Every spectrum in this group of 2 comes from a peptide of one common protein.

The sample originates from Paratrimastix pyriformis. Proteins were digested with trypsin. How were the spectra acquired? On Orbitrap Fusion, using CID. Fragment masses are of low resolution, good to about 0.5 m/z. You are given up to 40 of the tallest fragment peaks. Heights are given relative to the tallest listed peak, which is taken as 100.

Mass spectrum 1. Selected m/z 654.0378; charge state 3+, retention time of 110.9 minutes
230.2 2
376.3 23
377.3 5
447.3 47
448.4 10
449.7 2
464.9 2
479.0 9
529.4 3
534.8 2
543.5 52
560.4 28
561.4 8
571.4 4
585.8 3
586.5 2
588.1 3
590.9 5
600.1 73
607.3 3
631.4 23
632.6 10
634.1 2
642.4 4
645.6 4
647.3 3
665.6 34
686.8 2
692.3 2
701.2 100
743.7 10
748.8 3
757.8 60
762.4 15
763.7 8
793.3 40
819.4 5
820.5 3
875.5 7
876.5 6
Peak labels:
376.3: y1
447.3: y2
560.4: y3
631.4: y4
762.4: y5
875.5: y6
571.4: y8++
607.3: b3
819.4: b5
479.0: b6++
543.5: b7++
600.1: b8++
665.6: b9++
701.2: b10++
757.8: b11++
793.3: b12++
590.9: b8-H2O++
377.3: y1 iso1
448.4: y2 iso1
561.4: y3 iso1
820.5: b5 iso1
Peptide: [TMT6plex]-YTIPDHELMALAK[TMT6plex], 99%

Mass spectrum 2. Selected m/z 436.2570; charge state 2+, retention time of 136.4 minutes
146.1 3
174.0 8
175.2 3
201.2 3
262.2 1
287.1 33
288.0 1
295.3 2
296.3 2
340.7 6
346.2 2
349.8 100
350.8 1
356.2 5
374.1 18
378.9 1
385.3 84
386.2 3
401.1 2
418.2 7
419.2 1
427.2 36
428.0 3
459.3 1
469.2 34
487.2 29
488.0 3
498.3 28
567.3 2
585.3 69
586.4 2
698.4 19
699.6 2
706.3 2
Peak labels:
385.3: y3
498.3: y4
585.3: y5
698.4: y6
349.8: y6++
174.0: b1
287.1: b2
374.1: b3
487.2: b4
356.2: b3-H2O
469.2: b4-H2O
146.1: a1
346.2: a3
427.2: parent-H2O++
386.2: y3 iso1
488.0: b4 iso1
586.4: y5 iso1
Peptide: [Acetyl]-MLSLPIR, 99%

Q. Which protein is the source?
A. Hydrogenase maturase HydE (PAPYR_4383, M4QSW6).

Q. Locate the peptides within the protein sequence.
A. MLSLPIR (1-7), YTIPDHELMALAK (139-151).

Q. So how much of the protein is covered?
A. 4%, that is 20 of 458 residues.